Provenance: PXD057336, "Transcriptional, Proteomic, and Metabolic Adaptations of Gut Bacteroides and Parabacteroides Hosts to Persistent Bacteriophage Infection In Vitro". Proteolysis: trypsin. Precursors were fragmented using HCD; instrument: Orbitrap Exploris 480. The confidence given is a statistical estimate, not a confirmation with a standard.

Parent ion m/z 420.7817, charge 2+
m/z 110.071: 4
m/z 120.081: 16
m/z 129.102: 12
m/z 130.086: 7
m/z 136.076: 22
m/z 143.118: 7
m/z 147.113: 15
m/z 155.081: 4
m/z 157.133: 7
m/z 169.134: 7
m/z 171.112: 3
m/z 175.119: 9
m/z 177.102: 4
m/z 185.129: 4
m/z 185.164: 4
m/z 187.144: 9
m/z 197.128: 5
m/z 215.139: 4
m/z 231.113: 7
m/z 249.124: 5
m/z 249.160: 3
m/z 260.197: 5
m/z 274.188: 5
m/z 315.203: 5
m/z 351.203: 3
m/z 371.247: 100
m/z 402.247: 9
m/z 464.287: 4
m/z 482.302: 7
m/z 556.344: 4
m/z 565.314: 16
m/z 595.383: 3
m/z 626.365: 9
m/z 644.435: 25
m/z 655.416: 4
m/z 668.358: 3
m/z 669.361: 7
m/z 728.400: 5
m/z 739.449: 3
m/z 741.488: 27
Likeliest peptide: VPGLTILK (99%)
Mods: none
Molecular formula: C40H73N9O10
Theoretical neutral mass: 839.5480 Da
Share of listed intensity explained: 58%
Bond coverage: 4 of 7
Observed mass: 839.549 Da
Stretches of unproven order: G3-I6
Fragment annotation: y7^2 (371.247), y7 (741.488), y6 (644.435), y1 (147.113), y1-H2O (129.102), internal LT-CO (187.144), a2 (169.134), internal GL-CO (143.118), y1-NH3 (130.086), y2 (260.197), b2 (197.128), internal LT (215.139), internal PG (155.081), internal GL (171.112), internal PGLTIL (595.383)